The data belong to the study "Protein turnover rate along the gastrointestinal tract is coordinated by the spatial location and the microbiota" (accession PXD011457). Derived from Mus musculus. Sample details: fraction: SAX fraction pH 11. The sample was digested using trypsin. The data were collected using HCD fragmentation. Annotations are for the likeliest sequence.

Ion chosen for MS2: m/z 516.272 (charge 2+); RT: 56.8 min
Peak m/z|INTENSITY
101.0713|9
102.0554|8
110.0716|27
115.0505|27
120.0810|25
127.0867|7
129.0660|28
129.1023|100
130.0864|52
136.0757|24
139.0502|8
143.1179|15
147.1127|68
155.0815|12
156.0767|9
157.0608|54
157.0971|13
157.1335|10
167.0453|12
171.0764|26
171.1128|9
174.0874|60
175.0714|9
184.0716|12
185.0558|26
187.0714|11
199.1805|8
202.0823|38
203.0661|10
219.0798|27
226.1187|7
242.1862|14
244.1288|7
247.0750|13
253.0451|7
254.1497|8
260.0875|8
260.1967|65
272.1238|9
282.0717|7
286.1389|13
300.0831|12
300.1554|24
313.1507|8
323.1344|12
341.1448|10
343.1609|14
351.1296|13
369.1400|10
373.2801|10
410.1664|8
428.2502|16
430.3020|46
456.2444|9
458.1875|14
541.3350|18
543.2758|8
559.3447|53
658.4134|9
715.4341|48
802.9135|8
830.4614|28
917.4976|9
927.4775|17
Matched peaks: y1 +K at 147.1127, y2 +L at 260.1967, y3 +I at 373.2801, y4 +G at 430.3020, y5 +E at 559.3447, y6 +V at 658.4134, y7 +G at 715.4341, y8 +D at 830.4614, y9 +S at 917.4976, b2 +NS at 202.0823, y1-H2O at 129.1023, y1-NH3 at 130.0864, y2-H2O at 242.1862, y5-H2O at 541.3350, b2-H2O at 184.0716, b2-NH3 at 185.0558, b3-NH3 at 300.0831, a2 at 174.0874, int(GI-CO) at 143.1179, int(GV) at 157.0971, int(GI) at 171.1128, int(SD-CO) at 175.0714, int(EG) at 187.0714, int(SD) at 203.0661, int(SDG) at 260.0875, int(DGV) at 272.1238, int(GVE) at 286.1389, int(EGI) at 300.1554, int(GVEG) at 343.1609, imm. E at 102.0554
ID: NSDGVEGILK (confidence 0.99)
Modified residues: none
Chemical formula: C43H74N12O17
Matched intensity: 62%
Taxon: Mus musculus
Observed mass: 1030.529 Da
Residues the ladder does not order: none